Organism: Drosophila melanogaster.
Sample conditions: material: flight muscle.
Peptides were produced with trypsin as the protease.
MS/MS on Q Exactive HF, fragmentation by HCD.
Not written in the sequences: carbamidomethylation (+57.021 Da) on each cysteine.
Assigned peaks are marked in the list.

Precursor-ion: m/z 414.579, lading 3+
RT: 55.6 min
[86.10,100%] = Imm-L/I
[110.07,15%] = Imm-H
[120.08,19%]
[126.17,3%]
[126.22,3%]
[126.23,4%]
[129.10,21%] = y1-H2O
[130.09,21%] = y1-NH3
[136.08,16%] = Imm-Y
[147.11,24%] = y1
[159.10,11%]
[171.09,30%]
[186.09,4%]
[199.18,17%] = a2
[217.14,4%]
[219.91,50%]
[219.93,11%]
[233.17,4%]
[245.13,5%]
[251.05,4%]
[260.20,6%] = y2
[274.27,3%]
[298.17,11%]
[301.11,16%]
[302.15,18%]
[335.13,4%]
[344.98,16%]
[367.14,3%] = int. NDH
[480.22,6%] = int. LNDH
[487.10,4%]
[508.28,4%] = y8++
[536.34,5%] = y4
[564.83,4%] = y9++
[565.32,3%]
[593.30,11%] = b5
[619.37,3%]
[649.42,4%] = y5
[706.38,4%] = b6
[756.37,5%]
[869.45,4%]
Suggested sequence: LLNDHLLYLK
Confidence: 0.99
Mods: none
Formula: C59H96N14O15
Calculated mass: 1240.7180 Da
Share of listed intensity explained: 52%
Bonds covered: 6 of 9
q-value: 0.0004
Protein's organism: Drosophila melanogaster
Order not shown by the fragments: N3-H5, L7-Y8